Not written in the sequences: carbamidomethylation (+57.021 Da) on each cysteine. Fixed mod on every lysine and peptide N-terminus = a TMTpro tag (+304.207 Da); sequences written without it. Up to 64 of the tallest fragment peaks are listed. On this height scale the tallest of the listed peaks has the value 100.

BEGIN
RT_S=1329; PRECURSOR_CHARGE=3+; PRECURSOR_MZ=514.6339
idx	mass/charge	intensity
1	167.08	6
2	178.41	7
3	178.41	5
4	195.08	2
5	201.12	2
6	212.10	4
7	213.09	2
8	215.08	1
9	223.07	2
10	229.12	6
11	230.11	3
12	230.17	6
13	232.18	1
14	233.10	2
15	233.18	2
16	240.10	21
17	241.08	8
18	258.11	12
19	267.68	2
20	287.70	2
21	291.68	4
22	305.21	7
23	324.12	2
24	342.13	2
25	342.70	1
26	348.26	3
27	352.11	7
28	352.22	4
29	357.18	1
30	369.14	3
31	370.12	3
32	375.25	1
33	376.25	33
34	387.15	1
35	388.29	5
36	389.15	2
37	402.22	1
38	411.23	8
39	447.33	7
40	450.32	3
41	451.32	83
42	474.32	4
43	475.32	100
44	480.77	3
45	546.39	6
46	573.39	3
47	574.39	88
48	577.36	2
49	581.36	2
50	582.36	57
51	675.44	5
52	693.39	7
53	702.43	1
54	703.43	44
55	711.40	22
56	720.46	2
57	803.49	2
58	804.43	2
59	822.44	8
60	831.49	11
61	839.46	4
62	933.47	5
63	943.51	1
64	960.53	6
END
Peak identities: 451.32: y1; 582.36: y2; 291.68: y2 2+; 711.40: y3; 839.46: y4; 376.25: b1; 475.32: b2; 574.39: b3; 703.43: b4; 831.49: b5; 960.53: b6; 693.39: y3-H2O; 822.44: y4-NH3; 411.23: y4-H2O 2+; 943.51: b6-NH3; 348.26: a1; 447.33: a2; 546.39: a3; 675.44: a4; 803.49: a5; 201.12: internal VE-CO; 229.12: internal VE; 230.11: internal EQ-CO; 240.10: internal EQ-H2O; 258.11: internal EQ; 357.18: internal VEQ; 369.14: internal EQE-H2O; 387.15: internal EQE; 305.21: whole tag
Best candidate: AVVEQEMK
Certainty: very high
Lower-ranked matches: none found
Modifications: only the fixed ones | Chemical formula: C55[13C]14H118N12[15N]4O20S | Theoretical neutral mass: 1540.8780 Da | Precursor error: +1.2 ppm | Protein: 26S proteasome non-ATPase regulatory subunit 6 (PSMD6, Q15008) | Observed mass: 1540.880 Da | Peptide ends: one end was not made by the enzyme | Residues whose order the peaks leave open: none

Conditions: This sample is of Homo sapiens origin. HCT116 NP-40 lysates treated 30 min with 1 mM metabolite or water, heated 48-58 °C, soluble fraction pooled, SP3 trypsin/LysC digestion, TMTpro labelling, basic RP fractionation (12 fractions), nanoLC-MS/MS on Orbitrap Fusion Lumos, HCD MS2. The sample: strain: HCT116; material: cell lysate; extract: soluble fraction after 48-58 °C heat gradient; multiplexed treatments: water control, O-acetyl-ADP-ribose, ADP-ribose, nicotinamide, NAD, AMP (1 mM each). Digestion: trypsin. How were the spectra acquired? On Orbitrap Fusion Lumos, using HCD.